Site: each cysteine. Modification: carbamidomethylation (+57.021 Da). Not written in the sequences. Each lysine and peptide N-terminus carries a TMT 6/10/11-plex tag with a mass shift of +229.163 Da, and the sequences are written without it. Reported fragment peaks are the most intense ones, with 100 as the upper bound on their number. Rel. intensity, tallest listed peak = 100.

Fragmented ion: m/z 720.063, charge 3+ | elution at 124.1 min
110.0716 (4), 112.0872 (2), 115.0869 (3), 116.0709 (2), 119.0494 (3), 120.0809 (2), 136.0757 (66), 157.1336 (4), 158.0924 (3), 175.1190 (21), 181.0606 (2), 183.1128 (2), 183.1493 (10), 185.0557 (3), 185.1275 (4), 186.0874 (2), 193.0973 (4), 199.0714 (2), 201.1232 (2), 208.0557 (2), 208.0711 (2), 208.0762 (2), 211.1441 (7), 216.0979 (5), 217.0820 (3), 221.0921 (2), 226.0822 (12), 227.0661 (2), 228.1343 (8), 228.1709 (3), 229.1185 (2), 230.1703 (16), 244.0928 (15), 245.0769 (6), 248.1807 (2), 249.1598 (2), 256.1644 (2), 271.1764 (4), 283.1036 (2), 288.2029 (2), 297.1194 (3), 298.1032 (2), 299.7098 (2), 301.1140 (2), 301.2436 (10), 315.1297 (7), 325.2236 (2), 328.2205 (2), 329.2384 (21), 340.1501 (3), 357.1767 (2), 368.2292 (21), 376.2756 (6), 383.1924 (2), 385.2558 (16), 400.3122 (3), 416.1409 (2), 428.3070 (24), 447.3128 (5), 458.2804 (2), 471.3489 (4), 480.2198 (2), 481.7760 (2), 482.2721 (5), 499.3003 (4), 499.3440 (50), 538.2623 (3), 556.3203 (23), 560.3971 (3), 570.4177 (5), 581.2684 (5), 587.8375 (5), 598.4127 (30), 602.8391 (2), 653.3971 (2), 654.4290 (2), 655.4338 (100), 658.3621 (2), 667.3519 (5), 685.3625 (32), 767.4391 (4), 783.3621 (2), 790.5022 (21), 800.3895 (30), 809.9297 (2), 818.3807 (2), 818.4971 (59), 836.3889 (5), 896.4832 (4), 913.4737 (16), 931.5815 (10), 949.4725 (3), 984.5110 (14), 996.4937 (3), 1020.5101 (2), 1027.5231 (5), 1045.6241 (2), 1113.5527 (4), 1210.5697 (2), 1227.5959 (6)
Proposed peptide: VVAVGYINEAIDEGNPLR - firm, 99%
Mods: only the fixed ones
Calculated mass: 2157.1633 Da
Bonds covered: 17 of 17
Source protein: Ras GTPase-activating-like protein IQGAP2 (IQGAP2, Q13576)
Position in protein: 454-471
Residues the ladder does not order: none
Assignments:
  175.1190 y1+
  288.2029 y2+
  385.2558 y3+
  499.3003 y4+
  556.3203 y5+
  685.3625 y6+
  800.3895 y7+
  913.4737 y8+
  984.5110 y9+
  1113.5527 y10+
  1227.5959 y11+
  329.2384 b1+
  428.3070 b2+
  499.3440 b3+
  598.4127 b4+
  655.4338 b5+
  818.4971 b6+
  931.5815 b7+
  1045.6241 b8+
  158.0924 y1-NH3+
  271.1764 y2-NH3+
  368.2292 y3-NH3+
  482.2721 y4-NH3+
  667.3519 y6-H2O+
  783.3621 y7-NH3+
  1210.5697 y11-NH3+
  301.2436 a1+
  400.3122 a2+
  471.3489 a3+
  570.4177 a4+
  790.5022 a6+
  157.1336 internal AI-CO
  183.1493 internal PL-CO
  185.1275 internal AI
  193.0973 internal GY-CO
  201.1232 internal ID-CO
  211.1441 internal PL
  216.0979 internal NE-CO
  217.0820 internal DE-CO
  221.0921 internal GY
  226.0822 internal NE-H2O
  227.0661 internal DE-H2O
  228.1343 internal IN
  229.1185 internal ID
  244.0928 internal NE
  245.0769 internal DE
  283.1036 internal EGN-H2O
  297.1194 internal NEA-H2O
  301.1140 internal EGN
  315.1297 internal NEA
  357.1767 internal INE
  416.1409 internal DEGN
  112.0872 imm. R-NH3
  136.0757 imm. Y
  230.1703 tag ion

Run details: organism=Homo sapiens. Conditions of this sample: run type: fraction series; material: cells; fraction: 4. The protein sample was treated with trypsin for digestion. The measurements used Q Exactive HF as the mass spectrometer and HCD for fragmentation.